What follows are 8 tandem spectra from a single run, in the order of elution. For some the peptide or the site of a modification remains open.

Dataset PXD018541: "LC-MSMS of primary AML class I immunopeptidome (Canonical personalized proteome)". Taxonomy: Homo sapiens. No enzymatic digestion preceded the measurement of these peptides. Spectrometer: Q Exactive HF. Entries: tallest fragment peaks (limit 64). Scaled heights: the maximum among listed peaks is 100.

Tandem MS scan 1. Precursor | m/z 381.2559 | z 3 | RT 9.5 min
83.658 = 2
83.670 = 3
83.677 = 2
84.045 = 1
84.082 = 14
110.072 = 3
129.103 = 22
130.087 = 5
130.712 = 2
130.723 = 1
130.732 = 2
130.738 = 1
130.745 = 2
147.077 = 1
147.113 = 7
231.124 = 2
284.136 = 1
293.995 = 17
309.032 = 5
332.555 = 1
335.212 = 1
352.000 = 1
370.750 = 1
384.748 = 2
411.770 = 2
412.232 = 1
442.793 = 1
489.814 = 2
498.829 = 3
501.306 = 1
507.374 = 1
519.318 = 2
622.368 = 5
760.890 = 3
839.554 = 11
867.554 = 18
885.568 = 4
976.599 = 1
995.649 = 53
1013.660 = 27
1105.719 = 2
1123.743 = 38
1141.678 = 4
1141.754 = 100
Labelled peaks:
ion	m/z
imm(E-H2O)	84.045
imm(K-NH3)	84.082
y1-H2O	129.103
y1-NH3	130.087
y1	147.113
b5^2+	335.212
b6^2+	384.748
b8-NH3^2+	489.814
a7	839.554
b7	867.554
b8	995.649
parent	1141.754
Proposed sequence: RRVKEVVKK (confidence 0.98)
PTMs: none | Precursor mass error: +0.3 ppm | Bond coverage: 4 of 8 | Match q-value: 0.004 | Order taken from the database: R1-E5

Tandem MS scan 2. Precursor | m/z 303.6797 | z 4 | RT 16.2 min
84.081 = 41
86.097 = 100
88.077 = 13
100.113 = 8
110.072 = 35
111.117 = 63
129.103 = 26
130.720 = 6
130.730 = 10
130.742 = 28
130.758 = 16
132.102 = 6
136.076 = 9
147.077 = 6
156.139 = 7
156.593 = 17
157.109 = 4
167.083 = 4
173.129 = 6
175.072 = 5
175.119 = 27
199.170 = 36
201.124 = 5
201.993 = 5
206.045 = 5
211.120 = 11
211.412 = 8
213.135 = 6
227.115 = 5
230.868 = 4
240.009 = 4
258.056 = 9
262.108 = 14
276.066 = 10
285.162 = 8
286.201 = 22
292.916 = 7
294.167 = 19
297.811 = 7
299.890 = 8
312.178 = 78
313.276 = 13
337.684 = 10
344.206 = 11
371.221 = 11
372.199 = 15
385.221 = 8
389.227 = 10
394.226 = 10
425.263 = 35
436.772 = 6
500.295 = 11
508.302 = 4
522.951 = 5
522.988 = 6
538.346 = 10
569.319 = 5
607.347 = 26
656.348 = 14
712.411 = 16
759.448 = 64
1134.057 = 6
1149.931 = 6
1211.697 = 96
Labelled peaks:
ion	m/z
imm(K-NH3)	84.081
imm(L/I)	86.097
imm(H)	110.072
y2^2+	156.593
y1-H2O	157.109
y1	175.119
b2-NH3	211.120
y3^2+	213.135
b6-H2O^2+	285.162
b6^2+	294.167
y2	312.178
b7^2+	337.684
a4	344.206
b4	372.199
b8-H2O^2+	385.221
b8^2+	394.226
y3	425.263
b5	500.295
y4	538.346
b6-H2O	569.319
b7-H2O	656.348
y6	712.411
parent	1211.697
Proposed sequence: ARSGKSSLIHR (confidence 0.99)
PTMs: none | Precursor mass error: +0.2 ppm | Bond coverage: 7 of 10 | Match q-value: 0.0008 | Order taken from the database: A1-G4

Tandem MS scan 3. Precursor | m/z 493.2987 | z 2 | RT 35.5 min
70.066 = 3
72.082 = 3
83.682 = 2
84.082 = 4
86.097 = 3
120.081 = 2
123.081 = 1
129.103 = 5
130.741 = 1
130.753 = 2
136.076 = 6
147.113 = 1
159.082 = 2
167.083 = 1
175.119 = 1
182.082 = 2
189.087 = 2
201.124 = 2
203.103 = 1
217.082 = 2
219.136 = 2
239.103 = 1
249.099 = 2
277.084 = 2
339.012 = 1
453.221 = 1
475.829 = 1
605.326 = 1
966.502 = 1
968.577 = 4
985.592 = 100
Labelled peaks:
ion	m/z
imm(V)	72.082
imm(L/I)	86.097
y1	175.119
parent	985.592
Proposed sequence: SRAGVILNR (confidence 0.60)

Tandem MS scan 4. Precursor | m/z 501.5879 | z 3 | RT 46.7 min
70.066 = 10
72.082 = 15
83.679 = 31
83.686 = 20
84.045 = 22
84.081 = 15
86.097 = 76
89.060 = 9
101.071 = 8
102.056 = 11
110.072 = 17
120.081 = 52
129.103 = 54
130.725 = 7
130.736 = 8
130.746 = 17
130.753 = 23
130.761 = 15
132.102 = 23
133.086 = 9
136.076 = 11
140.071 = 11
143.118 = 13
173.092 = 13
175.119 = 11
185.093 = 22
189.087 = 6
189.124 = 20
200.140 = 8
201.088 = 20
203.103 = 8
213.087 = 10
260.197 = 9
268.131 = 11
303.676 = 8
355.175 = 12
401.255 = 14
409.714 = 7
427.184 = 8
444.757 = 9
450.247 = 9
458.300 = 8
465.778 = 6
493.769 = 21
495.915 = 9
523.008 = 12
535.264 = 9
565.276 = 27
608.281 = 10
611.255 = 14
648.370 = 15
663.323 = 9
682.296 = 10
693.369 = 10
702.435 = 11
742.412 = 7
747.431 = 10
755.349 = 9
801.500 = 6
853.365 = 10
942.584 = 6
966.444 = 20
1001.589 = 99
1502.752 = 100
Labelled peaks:
ion	m/z
imm(Q-NH3)	84.045
imm(K-NH3)	84.081
imm(Q)	101.071
imm(F)	120.081
imm(Y)	136.076
y1	175.119
y3	450.247
parent-NH3^3+	495.915
b4	535.264
y4	565.276
b5	663.323
y5	693.369
parent	1502.752
Proposed sequence: SRYQQFKDFQR (confidence 0.90)
PTMs: none | Precursor mass error: -0.5 ppm | Bond coverage: 6 of 10 | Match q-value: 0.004 | Order taken from the database: S1-Q4, F9-Q10

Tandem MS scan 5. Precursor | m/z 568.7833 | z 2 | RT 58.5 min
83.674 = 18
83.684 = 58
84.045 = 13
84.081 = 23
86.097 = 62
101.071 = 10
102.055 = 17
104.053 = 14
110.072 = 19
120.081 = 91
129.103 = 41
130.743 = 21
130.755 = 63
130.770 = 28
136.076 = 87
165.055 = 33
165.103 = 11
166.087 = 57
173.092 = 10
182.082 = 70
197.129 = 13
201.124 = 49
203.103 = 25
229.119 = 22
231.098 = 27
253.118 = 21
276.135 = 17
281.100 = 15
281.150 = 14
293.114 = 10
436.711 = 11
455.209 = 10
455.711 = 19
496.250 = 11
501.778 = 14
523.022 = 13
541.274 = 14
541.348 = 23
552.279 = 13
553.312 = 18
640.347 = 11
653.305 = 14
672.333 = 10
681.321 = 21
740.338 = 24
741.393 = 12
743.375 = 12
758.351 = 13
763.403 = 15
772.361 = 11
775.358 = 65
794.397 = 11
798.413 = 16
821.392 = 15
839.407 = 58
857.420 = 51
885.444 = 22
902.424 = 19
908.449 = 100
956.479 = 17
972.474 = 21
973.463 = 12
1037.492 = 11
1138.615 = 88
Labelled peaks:
ion	m/z
imm(E-H2O)	84.045
imm(L/I)	86.097
imm(E)	102.055
imm(F)	120.081
y1	166.087
a2	201.124
b2	229.119
y4	552.279
y5	681.321
b6	741.393
y7	908.449
y8	1037.492
Proposed sequence: VENIERETF (confidence 0.99)
PTMs: none | Precursor mass error: +1.0 ppm | Bond coverage: 6 of 8 | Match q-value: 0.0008 | Order taken from the database: N3-I4, E7-T8

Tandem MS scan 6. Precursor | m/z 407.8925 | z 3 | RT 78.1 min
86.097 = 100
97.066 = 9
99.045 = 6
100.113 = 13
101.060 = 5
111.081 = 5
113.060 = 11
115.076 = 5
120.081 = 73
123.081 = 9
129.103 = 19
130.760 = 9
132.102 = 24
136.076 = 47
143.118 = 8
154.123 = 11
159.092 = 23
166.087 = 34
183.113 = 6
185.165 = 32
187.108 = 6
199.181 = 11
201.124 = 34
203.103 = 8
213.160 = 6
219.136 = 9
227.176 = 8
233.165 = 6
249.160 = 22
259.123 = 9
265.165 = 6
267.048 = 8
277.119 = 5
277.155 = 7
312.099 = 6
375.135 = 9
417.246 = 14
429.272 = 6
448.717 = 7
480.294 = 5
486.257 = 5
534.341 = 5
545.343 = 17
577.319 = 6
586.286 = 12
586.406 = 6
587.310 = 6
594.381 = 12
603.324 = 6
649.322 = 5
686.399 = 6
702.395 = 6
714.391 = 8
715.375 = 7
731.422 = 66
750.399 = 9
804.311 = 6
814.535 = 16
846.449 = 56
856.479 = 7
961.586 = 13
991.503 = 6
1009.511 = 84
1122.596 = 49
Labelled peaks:
ion	m/z
imm(L/I)	86.097
y1	132.102
imm(Y)	136.076
imm(W)	159.092
a2	185.165
b2	213.160
internal LY-CO	249.160
internal LY	277.155
y3	417.246
y4	545.343
y5-NH3	714.391
y5	731.422
y6	846.449
y7-H2O	991.503
y7	1009.511
y8	1122.596
Proposed sequence: VLYDWKERL (confidence 0.99)
PTMs: none | Precursor mass error: +0.3 ppm | Bond coverage: 7 of 8 | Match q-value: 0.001 | Order taken from the database: E7-R8

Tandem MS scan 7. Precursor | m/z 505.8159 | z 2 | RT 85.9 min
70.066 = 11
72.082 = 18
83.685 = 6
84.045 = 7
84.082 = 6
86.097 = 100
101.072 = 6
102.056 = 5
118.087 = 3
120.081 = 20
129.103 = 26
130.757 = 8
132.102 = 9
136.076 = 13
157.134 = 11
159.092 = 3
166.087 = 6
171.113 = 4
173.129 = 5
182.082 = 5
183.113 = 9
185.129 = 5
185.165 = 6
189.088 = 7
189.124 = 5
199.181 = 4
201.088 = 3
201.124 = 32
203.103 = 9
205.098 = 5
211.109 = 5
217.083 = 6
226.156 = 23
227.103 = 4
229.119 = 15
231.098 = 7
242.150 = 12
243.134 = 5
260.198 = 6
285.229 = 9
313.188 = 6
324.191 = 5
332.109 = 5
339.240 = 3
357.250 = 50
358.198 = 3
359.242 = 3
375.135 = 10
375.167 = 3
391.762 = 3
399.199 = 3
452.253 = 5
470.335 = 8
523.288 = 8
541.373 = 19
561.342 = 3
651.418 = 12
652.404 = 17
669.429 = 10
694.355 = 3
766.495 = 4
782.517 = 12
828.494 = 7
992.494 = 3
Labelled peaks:
ion	m/z
imm(P)	70.066
imm(V)	72.082
imm(E-H2O)	84.045
imm(K-NH3)	84.082
imm(L/I)	86.097
imm(Q)	101.072
a1	102.056
y1	132.102
internal AL-CO	157.134
internal AL	185.129
a2	201.124
b2-H2O	211.109
internal PK	226.156
b2	229.119
internal IQ	242.150
y2	260.198
internal IQA	313.188
b3-H2O	324.191
y3-H2O	339.240
y3	357.250
y7^2+	391.762
b4-H2O	452.253
y4	470.335
b5-H2O	523.288
y5	541.373
y6-NH3	652.404
y6	669.429
y7	782.517
Proposed sequence: EVIQALPKL (confidence 0.99)
PTMs: none | Precursor mass error: +0.1 ppm | Bond coverage: 7 of 8 | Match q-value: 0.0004 | Order taken from the database: E1-V2

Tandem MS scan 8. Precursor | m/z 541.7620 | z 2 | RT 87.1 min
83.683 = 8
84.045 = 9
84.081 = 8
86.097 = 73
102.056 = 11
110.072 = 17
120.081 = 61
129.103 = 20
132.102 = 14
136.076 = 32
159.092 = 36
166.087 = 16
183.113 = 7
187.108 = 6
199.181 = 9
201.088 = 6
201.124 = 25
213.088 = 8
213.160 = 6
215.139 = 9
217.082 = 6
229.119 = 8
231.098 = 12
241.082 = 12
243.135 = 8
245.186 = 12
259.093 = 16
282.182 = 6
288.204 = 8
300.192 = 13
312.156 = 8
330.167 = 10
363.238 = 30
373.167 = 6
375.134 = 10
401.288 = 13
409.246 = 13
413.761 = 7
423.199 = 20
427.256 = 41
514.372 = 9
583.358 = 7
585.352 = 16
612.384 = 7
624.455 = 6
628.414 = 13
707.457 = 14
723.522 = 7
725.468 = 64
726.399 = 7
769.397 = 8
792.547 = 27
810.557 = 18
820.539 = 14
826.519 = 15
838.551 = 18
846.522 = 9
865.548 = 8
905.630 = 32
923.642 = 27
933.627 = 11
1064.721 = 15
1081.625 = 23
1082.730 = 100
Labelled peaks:
ion	m/z
imm(E-H2O)	84.045
imm(L/I)	86.097
a1	102.056
y1	132.102
imm(W)	159.092
y2-H2O	215.139
a2	231.098
b2-H2O	241.082
b2	259.093
y4-H2O	409.246
y4	427.256
Proposed sequence: EEWPNPPTL (confidence 0.90)
PTMs: none | Precursor mass error: +1.3 ppm | Bond coverage: 3 of 8 | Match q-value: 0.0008 | Order taken from the database: W3-N5, P6-T8